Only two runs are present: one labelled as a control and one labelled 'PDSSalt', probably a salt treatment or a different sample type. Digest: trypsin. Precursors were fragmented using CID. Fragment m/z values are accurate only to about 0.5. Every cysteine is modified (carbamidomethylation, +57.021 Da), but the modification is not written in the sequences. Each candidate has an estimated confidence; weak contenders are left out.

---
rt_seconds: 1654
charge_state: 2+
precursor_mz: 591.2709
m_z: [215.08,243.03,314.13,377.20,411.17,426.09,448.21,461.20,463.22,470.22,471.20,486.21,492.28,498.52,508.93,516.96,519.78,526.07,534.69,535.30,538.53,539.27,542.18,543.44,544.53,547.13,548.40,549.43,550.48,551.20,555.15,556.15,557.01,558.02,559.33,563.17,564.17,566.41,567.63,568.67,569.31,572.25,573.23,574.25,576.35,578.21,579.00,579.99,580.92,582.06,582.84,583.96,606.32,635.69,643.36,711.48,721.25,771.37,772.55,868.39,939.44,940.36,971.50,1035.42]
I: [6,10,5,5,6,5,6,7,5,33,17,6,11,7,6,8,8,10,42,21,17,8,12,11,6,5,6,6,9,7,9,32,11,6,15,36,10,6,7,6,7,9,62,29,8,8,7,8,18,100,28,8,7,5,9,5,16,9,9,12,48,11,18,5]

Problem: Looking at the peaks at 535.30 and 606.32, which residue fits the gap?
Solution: gap=71.02; residue=alanine (A); residue mass=71.04

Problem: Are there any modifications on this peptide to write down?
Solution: Yes. The peptide carries the following: oxidation on M4.

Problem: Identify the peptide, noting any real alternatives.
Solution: LEAM[Oxidation]DASTAEK - 99%

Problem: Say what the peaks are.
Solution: a(2) 215.08 | b(2) 243.03 | b(3) 314.13 | y(4) 448.21 | b(4) 461.20 | y(9)²⁺ 470.22 | y(10)²⁺ 534.69 | y(5) 535.30 | b(5) 576.35 | parent-H2O²⁺ 582.06 | y(6) 606.32 | y(7) 721.25 | y(8) 868.39 | y(9) 939.44 | y(9) M+1 940.36 | b(10) 1035.42

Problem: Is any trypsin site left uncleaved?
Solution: Zero.

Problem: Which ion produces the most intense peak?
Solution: At m/z 582.06: parent-H2O²⁺, corresponding to the whole peptide after loss of water.